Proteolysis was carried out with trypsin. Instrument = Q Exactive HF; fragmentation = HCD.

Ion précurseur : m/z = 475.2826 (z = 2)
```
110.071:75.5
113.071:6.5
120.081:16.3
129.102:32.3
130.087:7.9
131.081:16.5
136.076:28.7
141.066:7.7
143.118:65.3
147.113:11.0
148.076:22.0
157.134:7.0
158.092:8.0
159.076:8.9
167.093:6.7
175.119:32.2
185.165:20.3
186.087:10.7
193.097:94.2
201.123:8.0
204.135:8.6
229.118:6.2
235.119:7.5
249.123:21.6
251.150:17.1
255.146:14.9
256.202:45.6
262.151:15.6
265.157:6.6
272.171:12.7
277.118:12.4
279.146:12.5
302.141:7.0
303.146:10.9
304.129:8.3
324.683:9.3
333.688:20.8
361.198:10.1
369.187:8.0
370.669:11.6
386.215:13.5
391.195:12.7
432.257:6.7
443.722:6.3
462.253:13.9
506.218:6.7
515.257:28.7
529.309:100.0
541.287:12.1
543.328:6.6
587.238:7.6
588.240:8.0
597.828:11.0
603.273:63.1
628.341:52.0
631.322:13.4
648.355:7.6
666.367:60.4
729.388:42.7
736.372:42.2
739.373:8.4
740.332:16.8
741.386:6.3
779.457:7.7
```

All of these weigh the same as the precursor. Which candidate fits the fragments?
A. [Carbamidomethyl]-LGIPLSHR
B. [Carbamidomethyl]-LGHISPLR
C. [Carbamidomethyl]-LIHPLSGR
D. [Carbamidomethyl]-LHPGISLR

C, [Carbamidomethyl]-LIHPLSGR. b and y ions that find a matching peak: 2 for A, 2 for B, 7 for C and 3 for D.

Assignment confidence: fairly high
Labelled peaks: y5 (529.309) | imm(H) (110.071) | a1 (143.118) | y6 (666.367) | a2 (256.202) | y1 (175.119) | y6 2+ (333.688) | y6-H2O 2+ (324.683) | y1-NH3 (158.092) | y7 (779.457) | y6-H2O (648.355) | y4 (432.257) | y5 2+ (265.157)